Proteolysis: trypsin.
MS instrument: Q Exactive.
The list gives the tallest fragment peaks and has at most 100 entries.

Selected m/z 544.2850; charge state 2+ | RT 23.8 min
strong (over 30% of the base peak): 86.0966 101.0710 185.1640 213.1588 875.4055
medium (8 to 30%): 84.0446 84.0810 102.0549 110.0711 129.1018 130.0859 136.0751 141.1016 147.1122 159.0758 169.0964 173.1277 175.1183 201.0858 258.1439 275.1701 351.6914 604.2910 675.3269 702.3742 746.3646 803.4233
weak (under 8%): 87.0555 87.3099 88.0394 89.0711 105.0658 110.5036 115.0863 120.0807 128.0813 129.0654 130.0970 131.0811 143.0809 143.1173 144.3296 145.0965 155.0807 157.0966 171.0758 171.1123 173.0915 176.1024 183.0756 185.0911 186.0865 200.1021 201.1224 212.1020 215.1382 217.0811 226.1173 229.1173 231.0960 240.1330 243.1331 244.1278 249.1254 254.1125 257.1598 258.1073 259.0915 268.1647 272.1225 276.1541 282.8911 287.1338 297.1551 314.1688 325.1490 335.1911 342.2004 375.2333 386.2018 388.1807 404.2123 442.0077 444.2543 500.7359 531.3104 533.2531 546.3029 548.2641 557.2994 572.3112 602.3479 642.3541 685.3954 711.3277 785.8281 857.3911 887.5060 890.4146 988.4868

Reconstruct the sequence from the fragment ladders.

Precursor record: m/z 544.2850 | charge 2+ | neutral mass 1086.555 Da.

The y-ion series, read from the C-terminus, with a start of 19.018 (water plus a proton):
y1 147.1122: +128.0944 = K
y2 275.1701: +128.0579 = Q
y3 404.2123: +129.0422 = E
y4 533.2531: +129.0408 = E
y5 604.2910: +71.0379 = A
y6 675.3269: +71.0359 = A
y7 746.3646: +71.0377 = A
y8 875.4055: +129.0409 = E
y9 988.4868: +113.0813 = L/I
Gap between the last y ion and the whole peptide (MH+): 99.08 = V

b series, N-terminal residue first, counted from a proton (1.007):
b2 213.1588: +212.1515 = maybe L/I + V; order not shown
b3 342.2004: +129.0416 = E

This spectrum was matched to VLEAAAEEQK, which has a computed mass of 1086.556 Da. The mass differences alone cannot distinguish L from I.

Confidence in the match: very strong
Assignments: 84.0446: imm E-18 | 84.0810: imm K-17 | 86.0966: imm L/I | 101.0710: imm Q | 102.0549: imm E | 129.1018: y1-18 | 130.0859: y1-17 | 147.1122: y1 | 185.1640: a2 | 213.1588: b2 | 254.1125: int(EAA-18) | 257.1598: y2-18 | 258.1439: y2-17 | 272.1225: int(EAA) | 275.1701: y2 | 314.1688: int(LEA) | 342.2004: b3 | 386.2018: y3-18 | 404.2123: y3 | 533.2531: y4 | 604.2910: y5 | 675.3269: y6 | 746.3646: y7 | 857.3911: y8-18 | 875.4055: y8 | 988.4868: y9